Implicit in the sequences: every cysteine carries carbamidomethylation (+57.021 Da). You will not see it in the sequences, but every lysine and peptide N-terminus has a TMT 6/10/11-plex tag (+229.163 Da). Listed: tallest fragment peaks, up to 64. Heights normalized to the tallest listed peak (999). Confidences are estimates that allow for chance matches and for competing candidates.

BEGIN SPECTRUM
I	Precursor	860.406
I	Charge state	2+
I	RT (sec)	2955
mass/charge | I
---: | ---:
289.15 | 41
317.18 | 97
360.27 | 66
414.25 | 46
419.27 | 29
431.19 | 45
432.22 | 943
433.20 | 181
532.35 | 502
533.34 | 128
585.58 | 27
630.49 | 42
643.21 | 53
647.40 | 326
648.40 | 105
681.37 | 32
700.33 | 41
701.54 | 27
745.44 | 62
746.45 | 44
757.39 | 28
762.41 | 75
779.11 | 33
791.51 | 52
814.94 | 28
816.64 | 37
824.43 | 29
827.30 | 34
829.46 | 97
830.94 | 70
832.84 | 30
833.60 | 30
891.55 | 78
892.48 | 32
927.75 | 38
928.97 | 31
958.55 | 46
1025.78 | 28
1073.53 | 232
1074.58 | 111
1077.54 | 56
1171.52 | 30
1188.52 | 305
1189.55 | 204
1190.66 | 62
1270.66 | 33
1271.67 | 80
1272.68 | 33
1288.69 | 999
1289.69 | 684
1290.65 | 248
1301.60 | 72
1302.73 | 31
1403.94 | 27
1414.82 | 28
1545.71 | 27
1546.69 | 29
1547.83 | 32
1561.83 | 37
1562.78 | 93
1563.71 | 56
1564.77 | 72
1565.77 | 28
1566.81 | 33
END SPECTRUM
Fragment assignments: {"419.27": "y3 +LMR", "532.35": "y4 +I", "647.40": "y5 +D", "762.41": "y6 +D", "891.55": "y7 +E", "1077.54": "y9 +GE", "1288.69": "y11 +PN", "317.18": "b1 +S", "432.22": "b2 +D", "643.21": "b4 +PN", "700.33": "b5 +G", "829.46": "b6 +E", "958.55": "b7 +E", "1073.53": "b8 +D", "1188.52": "b9 +D", "1301.60": "b10 +I", "1414.82": "b11 +L", "1545.71": "b12 +M", "745.44": "y6-NH3", "1270.66": "y11-H2O", "1271.67": "y11-NH3", "414.25": "b2-H2O", "1171.52": "b9-NH3", "433.20": "b2 M+1", "533.34": "y4 M+1", "648.40": "y5 M+1", "892.48": "y7 M+1", "1074.58": "b8 M+1", "1189.55": "b9 M+1", "1272.68": "y11-NH3 M+1", "1289.69": "y11 M+1", "1302.73": "b10 M+1", "1546.69": "b12 M+1"}
Best candidate: SDPNGEEDDILMR
Estimated probability: 99%
PTMs: only the fixed ones
Formula: C67[13C]4H115N18[15N]O28S
Monoisotopic mass: 1718.7984 Da
Explained intensity: 80%
Bond coverage: 11 of 12
Source protein: Uncharacterized protein (PECAL_3P24740, A0A8J2WZL2)
Taxon: Pelagomonas calceolata
Stretches of unproven order: P3-N4

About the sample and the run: Sample origin: Pelagomonas calceolata. Conditions of this sample: strain: CCMP1756; material: cells; medium: Aquil synthetic seawater; mixed conditions: iron replete, deplete and resupply at high and low light, day and night, plus pooled reference; fraction: 3. The proteins had been digested by trypsin. Tandem mass spectra were obtained on LTQ Orbitrap Velos by means of CID fragmentation. Expect fragment mass errors of up to 0.5 m/z.